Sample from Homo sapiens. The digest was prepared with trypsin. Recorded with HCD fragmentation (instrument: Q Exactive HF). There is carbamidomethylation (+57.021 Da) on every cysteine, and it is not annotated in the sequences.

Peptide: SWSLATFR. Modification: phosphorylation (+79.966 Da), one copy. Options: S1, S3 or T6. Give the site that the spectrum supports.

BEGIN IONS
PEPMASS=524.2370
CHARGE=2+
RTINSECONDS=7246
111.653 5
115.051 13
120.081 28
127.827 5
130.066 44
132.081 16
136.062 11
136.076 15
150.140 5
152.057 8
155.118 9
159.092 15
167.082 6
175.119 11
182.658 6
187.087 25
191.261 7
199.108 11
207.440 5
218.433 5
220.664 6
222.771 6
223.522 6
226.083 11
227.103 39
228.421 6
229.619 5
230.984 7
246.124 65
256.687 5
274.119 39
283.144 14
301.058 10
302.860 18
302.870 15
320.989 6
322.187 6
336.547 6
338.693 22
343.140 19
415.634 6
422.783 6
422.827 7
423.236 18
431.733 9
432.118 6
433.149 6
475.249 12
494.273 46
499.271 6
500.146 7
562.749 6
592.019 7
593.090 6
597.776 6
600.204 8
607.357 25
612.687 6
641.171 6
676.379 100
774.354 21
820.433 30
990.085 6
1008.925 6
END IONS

Site = S3; peptide = SWS[Phospho]LATFR. Evidence: b2 at 274.119 and y6 at 774.354. Fits S3. Does not fit S1. Looking at y3 at 423.236, y4 at 494.273 and y5 at 607.357, the match is with S3, not with T6.

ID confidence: almost certain, 99%
Explained peaks: 120.08 -> imm. F; 159.09 -> imm. W; 175.12 -> y1; 246.12 -> a2; 274.12 -> b2; 322.19 -> y2; 338.69 -> y6-H3PO4 2+; 343.14 -> b3-H3PO4; 423.24 -> y3; 431.73 -> y7-H3PO4 2+; 475.25 -> prec-H3PO4 2+; 494.27 -> y4; 607.36 -> y5; 676.38 -> y6-H3PO4; 774.35 -> y6